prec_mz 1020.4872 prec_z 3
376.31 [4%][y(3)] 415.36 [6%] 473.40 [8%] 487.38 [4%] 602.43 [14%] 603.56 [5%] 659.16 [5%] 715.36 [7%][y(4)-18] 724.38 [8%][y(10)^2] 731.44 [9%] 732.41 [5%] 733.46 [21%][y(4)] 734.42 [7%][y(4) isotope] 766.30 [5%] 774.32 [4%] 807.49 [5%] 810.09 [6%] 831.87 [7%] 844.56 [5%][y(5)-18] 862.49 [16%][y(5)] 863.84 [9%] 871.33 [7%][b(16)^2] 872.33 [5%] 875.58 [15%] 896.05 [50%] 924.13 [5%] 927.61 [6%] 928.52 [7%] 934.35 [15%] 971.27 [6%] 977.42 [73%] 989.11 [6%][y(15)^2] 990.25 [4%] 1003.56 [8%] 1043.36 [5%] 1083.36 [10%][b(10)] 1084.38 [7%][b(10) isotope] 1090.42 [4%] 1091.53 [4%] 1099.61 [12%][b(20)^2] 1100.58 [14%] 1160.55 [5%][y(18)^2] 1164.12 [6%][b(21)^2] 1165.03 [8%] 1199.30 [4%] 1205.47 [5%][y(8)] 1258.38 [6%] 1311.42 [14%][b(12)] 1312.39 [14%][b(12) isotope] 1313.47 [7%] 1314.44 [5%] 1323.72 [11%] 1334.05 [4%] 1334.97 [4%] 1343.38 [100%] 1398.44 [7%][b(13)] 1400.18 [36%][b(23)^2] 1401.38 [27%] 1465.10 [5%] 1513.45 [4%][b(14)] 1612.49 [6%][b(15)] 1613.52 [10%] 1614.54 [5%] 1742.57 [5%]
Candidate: DGELPVEDDIDLSDVELDDLEK[+229.1629]DEL, probability 99%
Modified residues: a TMT 6/10/11-plex tag on K22; Calculated mass: 3058.4444 Da; Precursor error: -1.5 ppm; Share of listed intensity explained: 29%; Backbone bonds with an ion: 12 of 24; Species: Mus musculus; Observed mass: 3058.440 Da

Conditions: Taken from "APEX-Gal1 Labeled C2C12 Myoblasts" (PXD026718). The sample was obtained from Mus musculus. Protease: trypsin. The instrument in this experiment was Orbitrap Fusion; ions were fragmented by CID. Low-resolution MS/MS; allow 0.5 m/z on fragment masses.